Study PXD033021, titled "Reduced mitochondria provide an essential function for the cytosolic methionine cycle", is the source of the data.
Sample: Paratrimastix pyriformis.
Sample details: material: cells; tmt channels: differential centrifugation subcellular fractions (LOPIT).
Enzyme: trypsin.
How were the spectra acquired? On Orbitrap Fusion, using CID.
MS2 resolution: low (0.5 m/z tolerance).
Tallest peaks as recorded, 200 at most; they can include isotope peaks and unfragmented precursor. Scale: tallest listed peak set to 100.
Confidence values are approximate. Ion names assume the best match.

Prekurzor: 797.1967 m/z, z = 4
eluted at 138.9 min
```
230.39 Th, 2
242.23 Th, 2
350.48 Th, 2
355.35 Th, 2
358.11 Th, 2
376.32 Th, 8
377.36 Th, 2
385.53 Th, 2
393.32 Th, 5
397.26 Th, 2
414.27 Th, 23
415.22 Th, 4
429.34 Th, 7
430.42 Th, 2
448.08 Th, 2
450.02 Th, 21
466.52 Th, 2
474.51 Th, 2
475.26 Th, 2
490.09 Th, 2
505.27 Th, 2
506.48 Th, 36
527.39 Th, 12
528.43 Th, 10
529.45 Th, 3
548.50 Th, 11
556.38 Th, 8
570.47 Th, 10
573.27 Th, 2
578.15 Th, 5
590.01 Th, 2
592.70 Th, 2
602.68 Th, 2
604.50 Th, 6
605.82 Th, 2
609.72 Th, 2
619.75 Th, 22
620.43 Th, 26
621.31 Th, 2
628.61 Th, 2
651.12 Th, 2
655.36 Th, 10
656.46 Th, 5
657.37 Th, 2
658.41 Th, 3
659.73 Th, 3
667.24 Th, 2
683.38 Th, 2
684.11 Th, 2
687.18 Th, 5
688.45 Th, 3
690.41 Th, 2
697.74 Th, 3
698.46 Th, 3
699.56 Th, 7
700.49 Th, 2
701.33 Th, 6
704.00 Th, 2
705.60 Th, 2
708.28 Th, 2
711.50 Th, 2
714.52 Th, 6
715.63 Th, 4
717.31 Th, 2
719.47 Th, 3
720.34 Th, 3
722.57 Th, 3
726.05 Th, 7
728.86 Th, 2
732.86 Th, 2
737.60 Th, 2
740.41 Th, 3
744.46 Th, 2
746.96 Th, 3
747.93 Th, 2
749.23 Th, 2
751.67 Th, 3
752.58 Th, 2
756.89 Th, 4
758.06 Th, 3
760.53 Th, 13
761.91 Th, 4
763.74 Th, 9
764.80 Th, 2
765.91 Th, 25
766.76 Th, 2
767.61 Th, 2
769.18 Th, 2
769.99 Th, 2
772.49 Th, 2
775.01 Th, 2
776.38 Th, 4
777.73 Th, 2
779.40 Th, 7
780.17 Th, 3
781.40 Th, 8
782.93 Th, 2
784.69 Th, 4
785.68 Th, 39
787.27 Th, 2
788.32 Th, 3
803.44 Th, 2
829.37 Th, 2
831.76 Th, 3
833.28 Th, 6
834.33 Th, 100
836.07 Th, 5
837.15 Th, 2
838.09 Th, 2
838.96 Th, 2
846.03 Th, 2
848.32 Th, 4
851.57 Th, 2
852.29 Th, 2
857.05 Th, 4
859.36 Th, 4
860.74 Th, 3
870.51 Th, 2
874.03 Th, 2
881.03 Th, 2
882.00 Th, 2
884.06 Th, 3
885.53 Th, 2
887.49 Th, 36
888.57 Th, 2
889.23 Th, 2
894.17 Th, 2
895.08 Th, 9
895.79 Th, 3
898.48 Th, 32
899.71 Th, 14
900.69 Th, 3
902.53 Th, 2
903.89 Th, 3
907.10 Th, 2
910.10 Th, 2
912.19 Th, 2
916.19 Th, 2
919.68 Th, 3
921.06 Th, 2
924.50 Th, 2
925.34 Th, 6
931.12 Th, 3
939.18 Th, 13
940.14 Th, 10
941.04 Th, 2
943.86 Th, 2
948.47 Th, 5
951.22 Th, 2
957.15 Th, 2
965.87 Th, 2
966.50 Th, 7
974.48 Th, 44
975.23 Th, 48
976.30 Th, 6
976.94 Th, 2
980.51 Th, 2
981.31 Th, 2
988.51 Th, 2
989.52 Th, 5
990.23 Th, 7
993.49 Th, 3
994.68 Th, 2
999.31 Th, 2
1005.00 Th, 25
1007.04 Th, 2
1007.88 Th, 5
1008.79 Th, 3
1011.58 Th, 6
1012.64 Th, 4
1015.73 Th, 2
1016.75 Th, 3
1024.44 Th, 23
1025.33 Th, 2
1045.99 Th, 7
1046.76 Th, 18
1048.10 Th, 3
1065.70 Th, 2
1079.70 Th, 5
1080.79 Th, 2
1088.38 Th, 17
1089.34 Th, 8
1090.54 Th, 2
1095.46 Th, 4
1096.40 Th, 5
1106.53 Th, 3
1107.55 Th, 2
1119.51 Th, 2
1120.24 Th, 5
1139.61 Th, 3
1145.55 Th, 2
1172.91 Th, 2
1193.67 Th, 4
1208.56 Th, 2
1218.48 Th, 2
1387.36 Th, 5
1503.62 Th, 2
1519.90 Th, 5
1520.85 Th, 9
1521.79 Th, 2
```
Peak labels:
414.27 → y4
415.22 → y4+i
450.02 → b6²⁺
506.48 → b7²⁺
527.39 → y5
548.50 → y9²⁺
570.47 → b8²⁺
655.36 → b10²⁺
714.52 → b4
760.53 → y13²⁺
763.74 → y18³⁺
785.68 → b5
834.33 → b11²⁺
898.48 → b6
939.18 → y14²⁺
948.47 → y8
974.48 → y15²⁺
1011.58 → b7
1012.64 → b7+i
1024.44 → y16²⁺
1088.38 → y17²⁺
1095.46 → y9
1139.61 → b8
1208.56 → y10
1519.90 → y13
Possible sequences:
- (+229.16)-QINEALLQVAK(+229.16)PDVIFM(+15.99)NC(+57.02)LPAAR (99%)
Mods: a TMT 6/10/11-plex tag on the N-terminus, a TMT 6/10/11-plex tag on K11, oxidation on M17 and carbamidomethylation on C19 | Chemical formula: C136[13C]8H239N35[15N]2O39S2 | Share of listed intensity explained: 38% | From protein: ornithine carbamoyltransferase (PAPYR_1385, A0ABQ8UXT3) | Observed mass: 3184.758 Da | Termini: one end was not made by the enzyme | Order taken from the database: Q1-E4, P12-V14, M17-C19, P21-R24